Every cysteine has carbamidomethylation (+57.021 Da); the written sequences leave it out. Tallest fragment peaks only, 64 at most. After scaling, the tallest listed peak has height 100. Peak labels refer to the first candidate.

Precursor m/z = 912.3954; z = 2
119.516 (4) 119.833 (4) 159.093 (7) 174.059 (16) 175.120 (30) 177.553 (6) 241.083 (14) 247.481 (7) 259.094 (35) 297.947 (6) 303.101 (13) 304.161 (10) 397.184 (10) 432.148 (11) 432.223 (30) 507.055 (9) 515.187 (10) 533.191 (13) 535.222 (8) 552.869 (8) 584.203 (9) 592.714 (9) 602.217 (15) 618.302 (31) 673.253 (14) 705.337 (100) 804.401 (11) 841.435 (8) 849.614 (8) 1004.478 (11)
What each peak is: 175.120: y1, 304.161: y2, 432.223: y3, 618.302: y4, 705.337: y5, 804.401: y6, 1004.478: y8, 174.059: b1, 303.101: b2, 432.148: b3, 533.191: b4, 515.187: b4-18, 602.217: b5-18, 673.253: b6-18, 241.083: internal EE-18, 259.094: internal EE, 159.093: imm W
Best match: [Acetyl]-MEETSAEEAVSWQER - firm, 99%
Modifications: acetylation on the N-terminus
Molecular formula: C75H114N20O31S
Theoretical neutral mass: 1822.7680 Da
Mass error: +4.5 ppm
Explained intensity: 79%
Bonds covered: 11 of 14
From protein: DNA-directed DNA/RNA polymerase mu (POLM, Q9NP87)
Residues: 71-85
Protein's organism: Homo sapiens

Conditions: The material is from Homo sapiens. Fragmented using HCD.